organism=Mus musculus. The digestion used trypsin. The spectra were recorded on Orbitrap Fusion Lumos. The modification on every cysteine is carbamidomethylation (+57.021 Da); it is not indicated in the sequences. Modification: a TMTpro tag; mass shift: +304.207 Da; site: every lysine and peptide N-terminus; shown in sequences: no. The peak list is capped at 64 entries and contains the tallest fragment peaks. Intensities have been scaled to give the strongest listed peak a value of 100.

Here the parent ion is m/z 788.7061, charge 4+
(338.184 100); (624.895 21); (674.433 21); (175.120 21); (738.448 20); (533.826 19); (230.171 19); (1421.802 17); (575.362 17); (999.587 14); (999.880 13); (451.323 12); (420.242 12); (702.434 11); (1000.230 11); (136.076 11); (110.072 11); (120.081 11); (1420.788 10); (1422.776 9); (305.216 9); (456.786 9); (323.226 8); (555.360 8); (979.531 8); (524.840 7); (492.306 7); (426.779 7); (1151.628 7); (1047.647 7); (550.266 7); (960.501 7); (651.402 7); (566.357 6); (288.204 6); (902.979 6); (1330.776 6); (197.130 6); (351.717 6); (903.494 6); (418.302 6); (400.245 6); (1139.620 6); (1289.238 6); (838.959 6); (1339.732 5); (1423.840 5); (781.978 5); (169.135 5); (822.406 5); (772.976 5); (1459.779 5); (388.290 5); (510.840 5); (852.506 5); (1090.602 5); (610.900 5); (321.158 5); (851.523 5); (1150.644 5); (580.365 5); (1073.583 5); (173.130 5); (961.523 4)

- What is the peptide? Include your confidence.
  1) DKPVTVVQSIGTEVIGTLRPDYR (99%)

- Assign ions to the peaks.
  Imm-Y at 136.08; int PV-CO at 169.14; y1 at 175.12; int PV at 197.13; tag ion at 305.22; y2-NH3 at 321.16; y2 at 338.18; b1 at 420.24; b2++ at 426.78; b4++ at 524.84; y4 at 550.27; b5-H2O++ at 566.36; b5++ at 575.36; b6++ at 624.90; b7++ at 674.43; b8++ at 738.45; b9-H2O++ at 772.98; b9++ at 781.98; y15++ at 838.96; y16++ at 902.98; y8-NH3 at 960.50; y9-NH3 at 1073.58; y9 at 1090.60; y21++ at 1150.64; y13-NH3 at 1459.78
Probably mixed in: IHFPLATYAPVISAEK/3 at m/z 789.13, with y1 at 451.32; b2 at 555.36; y2 at 580.37; y3 at 651.40; b3 at 702.43; y5 at 851.52; y7 at 1047.65